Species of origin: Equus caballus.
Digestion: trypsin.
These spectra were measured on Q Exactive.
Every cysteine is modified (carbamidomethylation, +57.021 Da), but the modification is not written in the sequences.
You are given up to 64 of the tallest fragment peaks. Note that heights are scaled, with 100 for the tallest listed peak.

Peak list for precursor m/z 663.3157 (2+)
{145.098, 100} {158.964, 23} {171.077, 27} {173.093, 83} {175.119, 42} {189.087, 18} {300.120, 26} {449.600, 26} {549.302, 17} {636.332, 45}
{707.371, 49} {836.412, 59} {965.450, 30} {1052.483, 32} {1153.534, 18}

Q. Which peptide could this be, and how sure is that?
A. TATSEEASSTSVR
Confidence: high, 99%

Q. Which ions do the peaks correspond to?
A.
m/z 145.10: a2+
m/z 171.08: int TS-H2O
m/z 173.09: b2+
m/z 175.12: y1+
m/z 189.09: int TS
m/z 549.30: y5+
m/z 636.33: y6+
m/z 707.37: y7+
m/z 836.41: y8+
m/z 965.45: y9+
m/z 1052.48: y10+
m/z 1153.53: y11+

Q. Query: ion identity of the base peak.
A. m/z 145.098 is assigned as a2+, that is, the first 2 residues (TA), charge 1+, minus CO.